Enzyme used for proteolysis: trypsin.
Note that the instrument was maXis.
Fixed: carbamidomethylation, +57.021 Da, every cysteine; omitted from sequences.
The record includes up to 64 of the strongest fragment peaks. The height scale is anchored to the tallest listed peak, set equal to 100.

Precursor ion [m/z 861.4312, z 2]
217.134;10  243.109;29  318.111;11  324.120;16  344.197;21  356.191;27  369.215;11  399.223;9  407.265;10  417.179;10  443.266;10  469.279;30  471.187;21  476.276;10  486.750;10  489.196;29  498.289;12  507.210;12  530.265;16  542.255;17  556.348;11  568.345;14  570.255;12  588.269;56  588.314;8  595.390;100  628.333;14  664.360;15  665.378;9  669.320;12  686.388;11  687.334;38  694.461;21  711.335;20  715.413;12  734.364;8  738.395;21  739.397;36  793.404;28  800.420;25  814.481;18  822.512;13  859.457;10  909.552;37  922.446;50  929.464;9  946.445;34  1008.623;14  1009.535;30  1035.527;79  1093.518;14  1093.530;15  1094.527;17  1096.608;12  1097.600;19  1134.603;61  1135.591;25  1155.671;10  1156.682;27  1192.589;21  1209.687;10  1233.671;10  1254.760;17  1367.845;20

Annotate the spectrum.
* 476.28 = y4
* 664.36 = y6 +ST
* 793.40 = y7 +E
* 922.45 = y8 +E
* 1035.53 = y9 +L
* 1134.60 = y10 +V
* 1233.67 = y11 +V
* 739.40 = y13(2+) +PF
* 489.20 = b4
* 588.27 = b5 +V
* 687.33 = b6 +V
* 800.42 = b7 +L
* 929.46 = b8 +E
* 324.12 = b3-H2O
* 471.19 = b4-H2O
* 570.26 = b5-H2O
* 669.32 = b6-H2O
* 344.20 = internal PFV
* 443.27 = internal PFVV
* 556.35 = internal PFVVL

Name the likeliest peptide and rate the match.
EDPFVVLEESTSTLR
How sure: confident
Probably co-isolated: NQILVFVSQVPPILR/2 at m/z 862.02, with b2 243.11, b3 356.19, b4 469.28, b5 568.35, y5 595.39, y6 694.46, b6 715.41, b7 814.48, y8 909.55, y9 1008.62, y11 1254.76, y12 1367.85